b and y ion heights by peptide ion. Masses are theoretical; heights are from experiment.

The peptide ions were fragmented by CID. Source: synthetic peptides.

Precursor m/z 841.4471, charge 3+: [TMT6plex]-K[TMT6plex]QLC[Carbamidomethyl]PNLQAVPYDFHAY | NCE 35
[805.976] 100 = b10^2+
[756.442] 57 = b9^2+
[993.548] 35 = b13^2+
[720.924] 28 = b8^2+
[912.389] 24 = y7
[1067.082] 24 = b14^2+
[656.894] 11 = b7^2+
[600.352] 10 = b6^2+
[537.246] 5 = y4
[988.601] 5 = b4
[494.804] 4 = b4^2+
[1011.457] 4 = y8
[390.177] 3 = y3
[936.034] 3 = b12^2+
[1082.494] 3 = y9
[1610.945] 3 = b10
[587.428] 2 = b1
[767.870] 2 = y13^2+
[652.273] 1 = y5
[715.487] 1 = b2
[815.336] 1 = y6
[828.571] 1 = b3
[1199.697] 1 = b6
[1210.553] 1 = y10
[1312.781] 1 = b7
[1534.733] 1 = y13

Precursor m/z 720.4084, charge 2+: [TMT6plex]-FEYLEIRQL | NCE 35
[911.471] 100 = b5
[529.346] 77 = y4
[590.832] 43 = b7^2+
[782.429] 25 = b4
[934.536] 23 = y7
[506.281] 20 = b2
[669.345] 16 = b3
[654.861] 14 = b8^2+
[1024.555] 14 = b6
[1063.578] 14 = y8
[416.262] 10 = y3
[377.239] 7 = b1
[771.472] 6 = y6
[658.388] 5 = y5
[532.293] 3 = y8^2+

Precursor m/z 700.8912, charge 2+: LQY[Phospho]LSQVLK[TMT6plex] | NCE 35
[489.360] 100 = y2
[376.276] 60 = y1
[912.423] 50 = b7
[803.519] 36 = y5
[588.428] 31 = y3
[1025.507] 27 = b8
[598.264] 23 = b4
[485.180] 20 = b3
[685.296] 17 = b5
[916.603] 17 = y6
[1159.633] 17 = y7
[716.487] 16 = y4
[813.354] 13 = b6
[644.349] 6 = y8^2+
[242.150] 3 = b2
[358.747] 2 = y4^2+
[580.320] 2 = y7^2+
[402.263] 1 = y5^2+
[458.805] 1 = y6^2+

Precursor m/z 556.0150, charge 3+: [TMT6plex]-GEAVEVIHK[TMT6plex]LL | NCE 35
[715.382] 100 = b5
[739.503] 96 = y4
[814.451] 88 = b6
[532.801] 84 = b8^2+
[602.444] 84 = y3
[370.255] 72 = y4^2+
[927.535] 72 = b7
[476.331] 32 = y6^2+
[426.797] 28 = y5^2+
[586.340] 20 = b4
[852.587] 16 = y5
[487.271] 12 = b3
[540.853] 8 = y7^2+
[590.387] 8 = y8^2+
[416.234] 4 = b2

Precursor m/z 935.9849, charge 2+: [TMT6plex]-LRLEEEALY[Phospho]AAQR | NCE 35
[872.403] 100 = y7
[870.525] 70 = b5
[741.482] 65 = b4
[999.567] 57 = b6
[1001.445] 26 = y8
[1183.688] 26 = b8
[499.355] 23 = b2
[688.281] 21 = y5
[801.365] 19 = y6
[749.381] 18 = b10^2+
[764.861] 18 = y12^2+
[1372.614] 18 = y11
[1130.488] 17 = y9
[848.929] 16 = b12^2+
[1070.604] 15 = b7
[713.863] 14 = b9^2+
[1696.851] 14 = b12
[612.439] 13 = b3
[500.287] 12 = b6^2+
[445.252] 11 = y4
[1426.718] 11 = b9
[1568.792] 9 = b11
[592.348] 8 = b8^2+
[1497.755] 8 = b10
[343.254] 7 = b1
[374.215] 7 = y3
[784.900] 7 = b11^2+
[1259.530] 6 = y10
[303.178] 4 = y2
[535.806] 4 = b7^2+
[1528.716] 2 = y12
[630.269] 1 = y10^2+
[686.811] 1 = y11^2+

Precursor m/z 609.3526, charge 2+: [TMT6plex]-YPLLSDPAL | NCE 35
[918.513] 100 = b6
[300.192] 51 = y3
[716.454] 26 = b4
[803.486] 18 = b5
[502.251] 15 = y5
[415.219] 14 = y4
[393.234] 12 = b1
[825.472] 12 = y8
[1086.603] 9 = b8
[603.370] 4 = b3
[615.335] 2 = y6
[203.139] 1 = y2
[490.286] 1 = b2

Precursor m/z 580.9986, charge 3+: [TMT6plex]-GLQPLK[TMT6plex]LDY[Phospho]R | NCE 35
[662.424] 100 = b8^2+
[418.149] 43 = y2
[548.368] 22 = b6^2+
[528.334] 5 = b3
[558.804] 4 = y6^2+
[783.938] 4 = b9^2+
[604.910] 3 = b7^2+
[607.331] 3 = y7^2+
[400.276] 1 = b2
[533.176] 1 = y3
[738.471] 1 = b5

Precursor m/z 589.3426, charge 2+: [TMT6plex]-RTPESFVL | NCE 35
[523.795] 100 = b7^2+
[474.261] 61 = b6^2+
[947.515] 21 = b6
[357.211] 15 = b4^2+
[400.727] 10 = b5^2+
[465.271] 6 = y4
[386.271] 5 = b1
[487.319] 4 = b2
[1046.583] 4 = b7
[231.170] 3 = y2
[691.366] 3 = y6
[713.414] 2 = b4
[800.446] 2 = b5
[378.239] 1 = y3
[792.414] 1 = y7

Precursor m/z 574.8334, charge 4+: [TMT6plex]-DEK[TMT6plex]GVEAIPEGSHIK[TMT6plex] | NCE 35
[594.337] 100 = b7^2+
[650.879] 100 = b8^2+
[651.379] 91 = y14^3+
[376.276] 81 = y1
[489.360] 78 = y2
[763.927] 65 = b10^2+
[835.954] 51 = b12^2+
[603.325] 49 = b13^3+
[385.740] 38 = y5^2+
[313.713] 29 = y3^2+
[498.787] 27 = y7^2+
[713.451] 26 = y4
[558.819] 25 = b6^2+
[641.019] 23 = b14^3+
[792.438] 17 = b11^2+
[626.419] 13 = y3
[996.568] 11 = y7
[494.297] 9 = b5^2+
[1300.751] 9 = b8
[345.197] 7 = b1
[770.472] 6 = y5
[357.229] 4 = y4^2+
[444.763] 4 = b4^2+
[608.365] 4 = y13^3+
[699.406] 4 = b9^2+
[904.483] 4 = b13^2+
[416.252] 3 = b3^2+
[474.240] 3 = b2
[899.515] 3 = y6
[555.329] 2 = y8^2+
[655.369] 2 = y10^2+
[961.025] 2 = b14^2+
[1187.667] 2 = b7
[590.848] 1 = y9^2+
[733.414] 1 = y12^2+

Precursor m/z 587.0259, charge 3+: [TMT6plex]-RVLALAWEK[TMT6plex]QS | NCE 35
[520.334] 100 = b7^2+
[853.582] 70 = b6
[427.295] 67 = b6^2+
[720.409] 64 = y4
[763.485] 61 = b9^2+
[391.776] 36 = b5^2+
[906.488] 36 = y5
[782.545] 24 = b5
[335.234] 18 = b4^2+
[591.366] 18 = y3
[977.525] 15 = y6
[669.461] 12 = b4
[1039.661] 12 = b7
[234.108] 6 = y2
[453.748] 6 = y5^2+
[193.639] 3 = b1^2+
[386.271] 3 = b1
[485.340] 3 = b2
[489.266] 3 = y6^2+
[598.424] 3 = b3
[827.514] 3 = b10^2+
[1090.609] 3 = y7
[1168.704] 3 = b8

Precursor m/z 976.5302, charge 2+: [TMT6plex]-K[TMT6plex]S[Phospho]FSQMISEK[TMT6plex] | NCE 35
[1198.634] 100 = y8
[592.350] 98 = y3
[587.428] 89 = b1
[376.276] 87 = y1
[788.896] 64 = b9^2+
[1360.710] 57 = b7
[836.475] 50 = y5
[1051.566] 50 = y7
[705.434] 46 = y4
[505.318] 31 = y2
[1576.785] 22 = b9
[1247.626] 18 = b6
[1365.632] 18 = y9
[1116.585] 16 = b5
[964.534] 14 = y6
[901.495] 10 = b3
[624.317] 3 = b6^2+
[754.426] 2 = b2
[988.527] 2 = b4
[680.859] 1 = b7^2+

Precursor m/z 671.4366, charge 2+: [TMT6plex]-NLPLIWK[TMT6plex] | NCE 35
[885.576] 100 = y5
[457.297] 52 = b2
[344.213] 49 = b1
[562.355] 39 = y2
[780.518] 19 = b5
[376.276] 15 = y1
[998.660] 13 = y6
[966.597] 8 = b6
[788.523] 5 = y4
[554.350] 4 = b3
[675.439] 4 = y3

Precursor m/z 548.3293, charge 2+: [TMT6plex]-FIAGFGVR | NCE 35
[822.471] 100 = b6
[719.420] 86 = y7
[921.540] 60 = b7
[377.239] 59 = b1
[606.336] 54 = y6
[490.323] 45 = b2
[618.381] 44 = b4
[765.450] 40 = b5
[175.119] 29 = y1
[561.360] 27 = b3
[535.299] 23 = y5
[478.277] 6 = y4
[331.209] 5 = y3
[274.187] 1 = y2